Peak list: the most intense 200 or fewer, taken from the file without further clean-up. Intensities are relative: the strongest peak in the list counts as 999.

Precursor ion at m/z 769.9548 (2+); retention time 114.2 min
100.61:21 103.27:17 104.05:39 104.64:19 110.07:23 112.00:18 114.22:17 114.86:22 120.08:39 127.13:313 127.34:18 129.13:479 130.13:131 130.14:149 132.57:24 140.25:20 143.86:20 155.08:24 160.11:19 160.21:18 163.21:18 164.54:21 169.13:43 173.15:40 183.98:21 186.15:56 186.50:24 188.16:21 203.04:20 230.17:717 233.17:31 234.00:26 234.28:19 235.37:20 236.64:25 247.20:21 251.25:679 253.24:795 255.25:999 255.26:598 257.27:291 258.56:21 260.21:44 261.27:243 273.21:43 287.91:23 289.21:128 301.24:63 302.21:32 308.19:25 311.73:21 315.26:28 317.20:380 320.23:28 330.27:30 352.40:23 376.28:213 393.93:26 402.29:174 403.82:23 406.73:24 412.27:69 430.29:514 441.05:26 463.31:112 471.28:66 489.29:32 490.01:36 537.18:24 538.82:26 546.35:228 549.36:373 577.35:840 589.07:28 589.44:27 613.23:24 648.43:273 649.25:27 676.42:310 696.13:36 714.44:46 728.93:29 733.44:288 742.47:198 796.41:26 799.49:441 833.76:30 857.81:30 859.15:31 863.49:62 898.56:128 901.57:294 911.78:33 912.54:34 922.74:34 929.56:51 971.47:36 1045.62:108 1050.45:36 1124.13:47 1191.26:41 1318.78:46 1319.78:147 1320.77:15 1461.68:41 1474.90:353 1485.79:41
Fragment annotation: y1 +K[+229.1629] (376.28) | y2 +S (463.31) | y6 (863.49) | b1 +[+229.1629]-S (317.20) | b2 +L (430.29) | b3 +F (577.35) | b4 +V (676.42) | b5 +G (733.44) | b7 +PV (929.56) | y3-CH4SO (546.35) | y5-CH4SO (742.47) | y6-CH4SO (799.49) | y7-CH4SO (898.56) | y8-CH4SO (1045.62) | b2-H2O (412.27) | a1 (289.21) | a2 (402.29) | a3 (549.36) | a4 (648.43) | a7 (901.57) | M immonium (104.05) | F immonium (120.08) | whole tag (230.17) | reporter ion (127.13) | reporter ion (129.13) | reporter ion (130.13) | reporter ion (130.14)
Assignment: [+229.1629]-SLFVGPVM[+15.9949]SK[+229.1629] [high]
Error: +0.4 ppm | Matched intensity: 53% | Residues whose order the peaks leave open: P6-V7

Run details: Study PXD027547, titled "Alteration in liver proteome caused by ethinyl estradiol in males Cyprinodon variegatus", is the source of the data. Species: Cyprinodon variegatus. Sample details: run type: fraction series; material: liver; sex: male; TMT mix: 5 ethinyl estradiol 100 ng/L pools and 5 solvent control (DMSO) pools; time: 7 days exposure. For digestion, trypsin was used. MS instrument: LTQ Orbitrap Elite.